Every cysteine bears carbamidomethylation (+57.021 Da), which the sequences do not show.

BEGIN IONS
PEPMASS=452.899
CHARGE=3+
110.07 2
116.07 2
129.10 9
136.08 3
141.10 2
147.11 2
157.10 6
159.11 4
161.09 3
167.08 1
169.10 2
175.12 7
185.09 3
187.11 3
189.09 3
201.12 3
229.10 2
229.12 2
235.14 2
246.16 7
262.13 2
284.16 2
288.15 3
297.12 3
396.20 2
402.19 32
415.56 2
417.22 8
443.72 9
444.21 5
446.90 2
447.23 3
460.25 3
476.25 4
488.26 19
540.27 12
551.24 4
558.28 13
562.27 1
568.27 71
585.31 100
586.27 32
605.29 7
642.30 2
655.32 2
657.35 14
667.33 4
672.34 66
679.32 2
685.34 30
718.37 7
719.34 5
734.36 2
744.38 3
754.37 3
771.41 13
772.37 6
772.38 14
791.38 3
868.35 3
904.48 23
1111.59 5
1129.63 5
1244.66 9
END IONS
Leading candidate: RMNPSVSPANQR
How sure: 0.99
Runners-up: -
Molecular formula: C54H93N21O18S
Matched intensity: 72%
Cleavages seen: 8 of 11
Protein: Cyclic AMP-dependent transcription factor ATF-6 alpha (ATF6, P18850)
Observed mass: 1355.675 Da
Order not shown by the fragments: R1-M2, P4-S5, N10-Q11
Assigned peaks: 141.10 is int(PA-CO), 157.10 is int(PS-CO), 159.11 is int(SV-CO), 167.08 is int(PS-H2O), 169.10 is int(PA), 175.12 is y1, 185.09 is int(PS), 187.11 is int(SV), 284.16 is int(PSV), 288.15 is b2, 402.19 is b3, 417.22 is y3, 446.90 is precursor-H2O^3, 488.26 is y4, 558.28 is a5, 568.27 is b5-H2O, 585.31 is y5, 586.27 is b5, 655.32 is y6-NH3, 657.35 is a6, 667.33 is b6-H2O, 672.34 is y6, 685.34 is b6, 744.38 is a7, 754.37 is b7-H2O, 771.41 is y7, 772.37 is b7

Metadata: The sample comes from Homo sapiens. Experimental condition: strain: HCT116; material: cells; treatment: DSP crosslinking; extract: immunoprecipitation, on-bead tryptic digest. The sample was digested using trypsin. Mass spectrometer: Q Exactive Plus. The peak lists were processed by MaxQuant, which moves fragments of known charge to their 1+ m/z.